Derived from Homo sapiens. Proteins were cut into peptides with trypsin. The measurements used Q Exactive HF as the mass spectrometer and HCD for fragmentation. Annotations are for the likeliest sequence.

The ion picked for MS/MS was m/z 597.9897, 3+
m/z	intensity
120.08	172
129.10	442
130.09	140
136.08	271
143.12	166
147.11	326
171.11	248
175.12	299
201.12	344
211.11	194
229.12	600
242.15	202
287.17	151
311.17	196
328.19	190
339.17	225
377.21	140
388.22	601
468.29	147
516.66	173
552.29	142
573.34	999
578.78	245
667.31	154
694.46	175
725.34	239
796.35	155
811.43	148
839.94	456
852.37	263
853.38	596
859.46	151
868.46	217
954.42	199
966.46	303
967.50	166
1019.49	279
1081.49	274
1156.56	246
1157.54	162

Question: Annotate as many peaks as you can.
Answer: 175.12 is y1; 377.21 is y3; 573.34 is y5; 287.17 is y5++; 859.46 is y8; 1019.49 is y9; 1156.56 is y10; 578.78 is y10++; 811.43 is y15++; 839.94 is y16++; 171.11 is b2; 143.12 is a2; 311.17 is int. GGPV

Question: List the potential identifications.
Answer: LGGPVVLHC(+57.02)SAQPVTTR
Match probability: 99%

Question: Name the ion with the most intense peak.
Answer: At m/z 573.34: y5, corresponding to the last 5 residues (PVTTR), charge 1+.

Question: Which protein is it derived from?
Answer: Cell adhesion molecule-related/down-regulated by oncogenes (CDON, Q4KMG0), residues 42 to 58.

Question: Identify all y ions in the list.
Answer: y1, y3, y5, y8, y9, y10, y15 and y16.